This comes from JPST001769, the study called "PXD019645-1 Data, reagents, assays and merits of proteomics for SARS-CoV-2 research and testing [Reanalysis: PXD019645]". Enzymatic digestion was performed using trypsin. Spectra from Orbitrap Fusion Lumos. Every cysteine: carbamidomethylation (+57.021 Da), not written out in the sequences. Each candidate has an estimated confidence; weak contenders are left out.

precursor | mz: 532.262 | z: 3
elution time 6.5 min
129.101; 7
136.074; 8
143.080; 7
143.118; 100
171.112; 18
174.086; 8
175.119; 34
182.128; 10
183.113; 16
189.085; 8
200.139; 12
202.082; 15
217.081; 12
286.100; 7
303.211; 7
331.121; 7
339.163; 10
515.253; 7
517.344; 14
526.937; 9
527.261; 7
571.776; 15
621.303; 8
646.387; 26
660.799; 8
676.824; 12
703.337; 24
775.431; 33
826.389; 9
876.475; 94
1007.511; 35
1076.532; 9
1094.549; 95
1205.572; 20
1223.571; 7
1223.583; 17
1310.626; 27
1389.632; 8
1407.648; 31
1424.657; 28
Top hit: GLNSESMTEETLKR
Probability correct: 99%
Calculated monoisotopic mass: 1593.7668 Da
Bond coverage: 11 of 13
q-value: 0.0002
Stretches of unproven order: G1-L2, T11-L12
Assignments: 175.119 (y1), 303.211 (y2), 517.344 (y4), 646.387 (y5), 775.431 (y6), 876.475 (y7), 1007.511 (y8), 1094.549 (y9), 1223.583 (y10), 1310.626 (y11), 1424.657 (y12), 171.112 (b2), 200.139 (y3-NH3^2), 1076.532 (y9-H2O), 1205.572 (y10-H2O), 1407.648 (y12-NH3), 143.118 (a2), 174.086 (NS-CO internal), 189.085 (SE-CO internal), 202.082 (NS internal), 217.081 (SE internal), 331.121 (NSE internal)